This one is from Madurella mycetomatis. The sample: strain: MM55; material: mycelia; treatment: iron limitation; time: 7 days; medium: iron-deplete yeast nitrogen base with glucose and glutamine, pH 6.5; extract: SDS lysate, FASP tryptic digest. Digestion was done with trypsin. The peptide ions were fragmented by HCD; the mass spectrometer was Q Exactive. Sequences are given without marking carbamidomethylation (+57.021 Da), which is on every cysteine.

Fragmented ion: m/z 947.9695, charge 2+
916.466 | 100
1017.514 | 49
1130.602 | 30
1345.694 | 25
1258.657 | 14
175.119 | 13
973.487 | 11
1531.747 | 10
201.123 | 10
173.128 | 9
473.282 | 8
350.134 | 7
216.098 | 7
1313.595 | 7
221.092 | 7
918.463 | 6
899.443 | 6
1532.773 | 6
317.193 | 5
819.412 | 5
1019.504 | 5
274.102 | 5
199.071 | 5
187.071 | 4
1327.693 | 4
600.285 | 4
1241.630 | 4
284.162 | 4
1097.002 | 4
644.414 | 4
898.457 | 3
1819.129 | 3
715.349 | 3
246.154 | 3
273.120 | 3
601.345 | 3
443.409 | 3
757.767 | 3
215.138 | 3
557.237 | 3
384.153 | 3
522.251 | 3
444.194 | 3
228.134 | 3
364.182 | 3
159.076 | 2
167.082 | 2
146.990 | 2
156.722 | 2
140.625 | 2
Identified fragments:
159.076  int(GE-CO)
173.128  a2
175.119  y1
187.071  int(GE)
201.123  b2
215.138  int(LT)
216.098  int(SQ)
221.092  int(YG)
228.134  int(GVA)
246.154  y2
274.102  int(GES)
317.193  y3
350.134  int(YGE)
364.182  b3
444.194  int(PSMQ)
473.282  y5
600.285  int(PSMQGV)
601.345  y6
715.349  y7-NH3
819.412  y8
898.457  y9-H2O
899.443  y9-NH3
916.466  y9
1017.514  y10
1130.602  y11
1241.630  y12-NH3
1258.657  y12
1327.693  y13-H2O
1345.694  y13
1531.747  y15
Leading candidate: SLYGESQLTPSMQGVAAR
Certainty: high, 99%
Also possible: nothing close
Modifications: none | Elemental formula: C80H131N23O28S | Calculated mass: 1893.9255 Da | Precursor mass error: -0.5 ppm | Share of listed intensity explained: 82% | Bond coverage: 13 of 17 | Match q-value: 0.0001 | Measured neutral mass: 1893.924 Da